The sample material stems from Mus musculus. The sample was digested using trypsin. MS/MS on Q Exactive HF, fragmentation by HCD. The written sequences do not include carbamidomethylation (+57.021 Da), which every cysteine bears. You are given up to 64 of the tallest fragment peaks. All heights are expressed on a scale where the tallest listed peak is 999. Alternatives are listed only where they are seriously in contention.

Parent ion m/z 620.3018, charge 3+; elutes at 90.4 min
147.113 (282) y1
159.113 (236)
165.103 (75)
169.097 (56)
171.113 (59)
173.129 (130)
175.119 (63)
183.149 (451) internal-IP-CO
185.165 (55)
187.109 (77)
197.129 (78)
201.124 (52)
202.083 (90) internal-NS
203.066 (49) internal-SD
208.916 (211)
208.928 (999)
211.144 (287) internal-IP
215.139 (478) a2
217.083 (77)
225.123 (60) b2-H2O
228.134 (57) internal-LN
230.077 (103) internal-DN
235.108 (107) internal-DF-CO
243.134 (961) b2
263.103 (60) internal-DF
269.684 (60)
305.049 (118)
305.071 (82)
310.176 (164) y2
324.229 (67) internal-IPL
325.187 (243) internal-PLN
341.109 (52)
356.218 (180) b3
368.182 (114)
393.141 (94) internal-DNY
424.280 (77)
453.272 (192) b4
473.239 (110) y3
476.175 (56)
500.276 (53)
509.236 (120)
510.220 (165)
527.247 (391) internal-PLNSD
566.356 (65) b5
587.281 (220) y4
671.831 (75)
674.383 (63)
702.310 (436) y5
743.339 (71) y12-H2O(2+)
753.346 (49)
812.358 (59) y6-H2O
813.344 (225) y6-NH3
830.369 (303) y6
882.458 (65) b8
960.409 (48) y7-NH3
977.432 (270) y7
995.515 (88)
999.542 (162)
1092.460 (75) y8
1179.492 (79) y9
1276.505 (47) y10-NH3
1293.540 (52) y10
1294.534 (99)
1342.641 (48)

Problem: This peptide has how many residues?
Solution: Peptide length = 15 residues.

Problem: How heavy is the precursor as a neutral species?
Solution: Neutral mass: 1857.884 Da; formula: (m/z − 1.00728) × 3.

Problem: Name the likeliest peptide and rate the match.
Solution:
#1 LEIPLNSDFQDNYYK (0.99)

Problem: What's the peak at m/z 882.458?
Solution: m/z 882.458 represents b8, namely the first 8 residues (LEIPLNSD), charge 1+.